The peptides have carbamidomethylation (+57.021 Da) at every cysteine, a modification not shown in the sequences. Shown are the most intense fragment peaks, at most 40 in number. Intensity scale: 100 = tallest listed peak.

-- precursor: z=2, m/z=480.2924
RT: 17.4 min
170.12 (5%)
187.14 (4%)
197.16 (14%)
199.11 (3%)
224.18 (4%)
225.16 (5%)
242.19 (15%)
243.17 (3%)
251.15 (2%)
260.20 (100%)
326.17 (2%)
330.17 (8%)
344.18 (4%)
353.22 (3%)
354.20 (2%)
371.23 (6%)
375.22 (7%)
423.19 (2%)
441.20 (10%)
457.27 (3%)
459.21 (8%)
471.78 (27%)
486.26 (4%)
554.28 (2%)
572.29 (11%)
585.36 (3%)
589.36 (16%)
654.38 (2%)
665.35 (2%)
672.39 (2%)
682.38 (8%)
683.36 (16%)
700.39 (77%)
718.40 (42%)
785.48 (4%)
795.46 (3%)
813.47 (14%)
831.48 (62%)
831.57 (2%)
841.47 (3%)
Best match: KLEK[hydroxyisobutyryl]DLK (0.90)
Chemical formula: C43H78N10O14
Precursor mass error: +0.4 ppm
Matched intensity: 91%
Bond coverage: 6 of 6
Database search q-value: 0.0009
Measured neutral mass: 958.570 Da
Assigned peaks: 260.20 y(2), 375.22 y(3), 589.36 y(4), 718.40 y(5), 831.48 y(6), 242.19 b(2), 371.23 b(3), 585.36 b(4), 700.39 b(5), 813.47 b(6), 243.17 y(2)-NH3, 224.18 b(2)-H2O, 225.16 b(2)-NH3, 353.22 b(3)-H2O, 354.20 b(3)-NH3, 682.38 b(5)-H2O, 683.36 b(5)-NH3, 795.46 b(6)-H2O, 672.39 a(5), 785.48 a(6), 471.78 prec-NH3(2+), 326.17 internal EK[hydroxyisobutyryl]-H2O, 330.17 internal K[hydroxyisobutyryl]D, 344.18 internal EK[hydroxyisobutyryl], 441.20 internal EK[hydroxyisobutyryl]D-H2O, 457.27 internal LEK[hydroxyisobutyryl], 459.21 internal EK[hydroxyisobutyryl]D, 572.29 internal LEK[hydroxyisobutyryl]D

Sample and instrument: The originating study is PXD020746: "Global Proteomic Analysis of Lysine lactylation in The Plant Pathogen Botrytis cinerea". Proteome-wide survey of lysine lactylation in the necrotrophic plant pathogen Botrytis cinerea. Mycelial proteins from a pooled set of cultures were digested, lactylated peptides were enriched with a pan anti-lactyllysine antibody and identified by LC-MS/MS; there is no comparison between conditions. Sample details: organism: Botrytis cinerea; strain: B05.10; material: mycelium; genotype: wild type; medium: YEPD; extract: anti-lactyllysine enriched tryptic peptides. Enzymatic digestion was performed using trypsin. Fragmentation was carried out by HCD, with Q Exactive HF as the instrument.